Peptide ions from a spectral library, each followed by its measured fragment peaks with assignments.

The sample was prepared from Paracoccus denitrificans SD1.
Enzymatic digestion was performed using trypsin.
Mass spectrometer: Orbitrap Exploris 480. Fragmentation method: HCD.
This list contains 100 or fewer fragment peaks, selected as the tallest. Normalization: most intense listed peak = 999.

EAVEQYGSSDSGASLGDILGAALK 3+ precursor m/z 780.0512
171.112 19 int. AV
173.092 41 a2
173.128 103 int. SL-CO
183.077 27 b2-H2O
198.087 32 int. SGA-H2O
200.103 32 int. GAA
201.087 145 b2
201.123 68 int. SL
203.066 16 int. SD
216.098 23 int. SGA
229.118 54 int. VE
240.097 42 int. EQ-H2O
254.149 62
258.108 72 int. EQ
258.144 23 int. SLG
260.197 66 y2
272.088 23
282.144 88 b3-H2O
285.119 19
285.192 15
286.139 51 int. LGD
300.155 90 b3
313.187 38 int. LGAA
329.109 25
331.234 98 y3
347.119 26 int. GSSD
357.177 48 int. VEQ
371.228 17
373.172 29 int. SLGD
399.226 24 int. LGDI
402.270 64 y4
403.160 18
411.187 60 b4-H2O
416.140 23
426.270 20
428.212 26 int. AVEQ
429.197 56 b4
434.151 15
446.223 16
459.292 271 y5
473.162 16
485.235 20
486.310 20
487.176 19
505.190 19
510.179 19
527.281 23
539.246 47 b5-H2O
540.240 19
544.198 16
557.256 95 b5
562.206 24
568.231 17
568.735 21
572.376 202 y6
579.202 20
580.309 16
596.741 37
597.236 30
598.319 65
621.243 18
631.229 26
636.223 20
649.235 24
685.460 121 y7
702.309 54 b6-H2O
707.256 19
711.400 36
720.319 113 b6
725.271 29
744.312 18
759.327 16 b7-H2O
777.344 43 b7
794.292 38
800.486 159 y8
812.302 19
846.364 24 b8-H2O
857.508 999 y9
864.372 46 b8
922.353 21
933.388 16 b9-H2O
934.379 16 b9-NH3
951.401 22 b9
970.591 185 y10
982.387 18
1051.394 17
1057.624 220 y11
1066.425 37 b10
1089.580 17
1115.615 16
1128.665 38 y12
1153.474 24
1185.682 51 y13
1192.469 27 b12-H2O
1210.485 49 b12
1272.714 22 y14
1281.521 38 b13
1350.545 87 b14-H2O
1368.556 32 b14
1653.674 15 b17
Chance of being right: 0.99

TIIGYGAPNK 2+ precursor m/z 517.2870
74.061 24 a1
78.484 14
86.097 259 imm(L/I)
91.049 16
97.363 11
101.071 49
129.102 31 y1-H2O
136.076 42 imm(Y)
142.123 20
143.118 27 int. IG-CO
147.112 21 y1
171.113 28 int. IG
187.110 10
187.144 999 a2
199.180 14
212.103 49 int. PN
215.139 384 b2
230.114 15
261.156 21 y2
278.114 20 int. GYG
321.154 11
323.171 14
328.223 14 b3
340.198 46 y3-H2O
341.180 48 y3-NH3
349.149 24 int. GYGA
358.208 368 y3
410.220 14 y8++
429.246 30 y4
486.267 103 y5
649.331 77 y6
706.351 280 y7
801.424 15
819.435 348 y8
Chance of being right: 0.99

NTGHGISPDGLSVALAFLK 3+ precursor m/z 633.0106
136.076 610
143.118 191 int. GI-CO
147.113 266 y1
157.133 55 int. AL-CO
158.093 48
159.113 264 int. SV-CO
171.112 74 int. GI
175.119 161
185.128 70 int. AL
187.107 75 int. SV
191.117 228 int. AF-CO
201.124 52 int. IS
213.086 131 int. PD
215.139 177
219.113 72 int. AF
230.113 49
230.149 44
237.123 72
240.134 50 int. GIS-H2O
243.134 172
248.161 257
256.166 134 int. ALA
258.144 77 int. GIS
260.197 197 y2
261.160 48 int. FL
269.124 47
270.108 143 int. PDG
283.142 61
287.101 45
303.178 267
311.139 46
337.187 59
375.238 61
402.123 52
403.235 51 int. ALAF
407.265 245 y3
410.178 48 b4
416.262 267
424.258 46
460.204 51 b10-NH3++
467.199 67 b5
468.712 78 b10++
478.302 316 y4
502.249 63
511.256 121
516.249 71 b11-H2O++
525.262 67
541.223 239
543.273 52
552.281 58
555.216 331
559.763 240 b12-H2O++
563.329 394
568.772 69 b12++
580.284 284 b6
581.278 44
591.387 397 y5
603.748 45
608.309 61
614.304 46
617.765 55
639.279 583
649.305 200 b7-H2O
650.297 144
653.277 172
653.774 228
656.358 69
662.423 999 y6
667.316 390 b7
688.810 241
689.839 217
702.808 223
726.392 782
745.858 45
761.493 454 y7
771.375 155
788.372 52
801.368 61
821.900 150
822.408 240
829.882 64
838.395 64
838.886 267
839.372 63
839.501 45
848.524 965 y8
855.433 49
878.437 47
879.395 129 b9
912.407 42
918.409 47 b10-H2O
919.399 81 b10-NH3
936.419 742 b10
938.442 46
954.504 53
1031.491 55 b11-H2O
1049.494 188 b11
1118.522 262 b12-H2O
1126.561 64
1240.587 52
Chance of being right: 0.99

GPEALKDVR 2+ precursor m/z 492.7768
69.304 57
70.066 341 imm(P)
72.081 190 imm(V)
74.061 73
82.545 15
84.045 40 imm(E-H2O)
84.081 128 imm(K-NH3)
86.097 410 imm(L/I)
88.040 24 imm(D)
97.363 72
100.067 16
101.071 23
102.055 83 imm(E)
104.053 22
110.065 14
110.072 127
110.576 13
112.039 26
112.087 18 imm(R-NH3)
112.618 16
115.087 23
116.071 24
120.081 206
121.872 15
127.087 280 a2
129.102 128
130.087 21
136.075 92
141.066 28
141.102 25
143.118 30
147.113 69
155.082 485 b2
173.092 35 int. EA-CO
175.110 25
175.119 196 y1
181.097 20
187.073 18
187.107 31
197.165 119
199.108 26 int. PE-CO
199.181 29
201.087 32 int. EA
201.124 31
212.103 36
225.160 30
226.119 18
227.101 33 int. PE
246.156 21
253.091 17
256.092 17
266.113 32 b3-H2O
274.187 999 y2
284.123 183 b3
298.140 34 int. PEA
327.167 26 a4
333.214 24
351.215 23 y6++
355.160 141 b4
389.212 80 y3
428.255 19
440.252 61 a5
443.705 31
449.741 19
457.275 82
463.210 20
464.268 111 y8++
468.242 39 b5
475.260 21
483.772 66 p-H2O++
517.311 180 y4
544.768 20
559.309 187
630.392 158 y5
658.377 67
660.336 21
693.359 37 b7-H2O
701.431 202 y6
711.368 282 b7
760.384 74
830.458 186
913.451 32
Chance of being right: 0.99

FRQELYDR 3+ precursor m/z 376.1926
84.045 161 imm(E-H2O)
84.081 11
86.097 953 imm(L/I)
97.363 49
101.071 58 imm(Q)
102.055 243 imm(E)
104.053 83
110.072 33
112.087 54 imm(R-NH3)
113.071 15
115.087 20
116.071 32
120.081 699 imm(F)
120.090 18
130.050 18
130.099 12
136.076 483 imm(Y)
147.113 17
157.108 18 y1-H2O
158.057 13
158.093 76 y1-NH3
172.115 45
173.129 17
175.103 12
175.119 601 y1
185.129 12
187.113 14
196.144 53
197.129 19
202.624 38
216.621 37 b3++
217.137 140
224.140 13
227.108 64 y3++
230.114 35 int. QE-CO
235.658 33
236.159 35
245.128 17
249.161 13
249.626 14
258.108 16 int. QE
258.632 50
262.151 17
265.117 12
267.145 174
272.139 12 y2-H2O
272.629 52 b4-NH3++
273.119 99 y2-NH3
276.166 12
279.099 16 int. YD
281.143 135 b4++
287.150 135 b2-NH3
290.115 15
290.146 403 y2
304.177 139 b2
306.167 124
308.161 12
309.695 11
310.195 18
314.682 91
315.177 58
321.204 12
323.687 130
349.184 77
357.224 15
373.219 35
374.181 27
386.216 15
397.181 34
399.235 35
404.239 35 a3
414.212 20 int. RQE
415.208 16 b3-NH3
432.235 177 b3
436.184 50 y3-NH3
440.233 12
453.209 999 y3
460.257 15
461.215 37
464.263 18
470.307 31
471.312 33
472.733 14
478.226 53
481.743 32 y7-NH3++
490.254 91 y7++
498.302 48
499.306 71
506.238 141
516.258 32
529.310 65
533.283 169 a4
544.251 68 b4-NH3
561.278 587 b4
566.293 126 y4
618.384 12
619.324 36
639.329 17
646.370 61 a5
674.359 81 b5
Chance of being right: 0.99

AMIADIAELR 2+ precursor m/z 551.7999
79.600 25
84.045 12 imm(E-H2O)
84.081 13
86.097 999 imm(L/I)
87.487 12
87.493 43
97.364 33
100.058 28
101.072 31
102.056 12 imm(E)
104.053 67 imm(M)
110.072 86
120.081 66
127.087 539
129.103 51
130.065 10
130.086 11
136.076 38
143.118 30
147.112 25
155.081 27
157.134 118 int. IA-CO
158.093 13 y1-NH3
159.091 41
169.134 29
171.113 14
171.149 14
173.129 39
175.090 679 a2
175.119 175 y1
185.128 107 int. IA
186.059 13
197.129 23
201.123 24
203.065 12
203.085 761 b2
203.104 15
214.086 14
217.137 103 int. MI-CO
243.133 12 int. EL
244.165 14
245.132 40 int. MI
271.147 39
271.176 39 y2-NH3
288.202 208 y2
300.155 130 int. IAD
316.169 167 b3
371.193 35 int. ADIA
387.206 23 b4
417.245 68 y3
453.263 27
471.257 11 y4-NH3
488.282 213 y4
500.237 30
520.280 25
582.361 40
601.366 340 y5
716.266 12
716.393 510 y6
787.430 954 y7
787.583 14
804.398 41
900.513 569 y8
900.651 10
917.477 11
Chance of being right: 0.99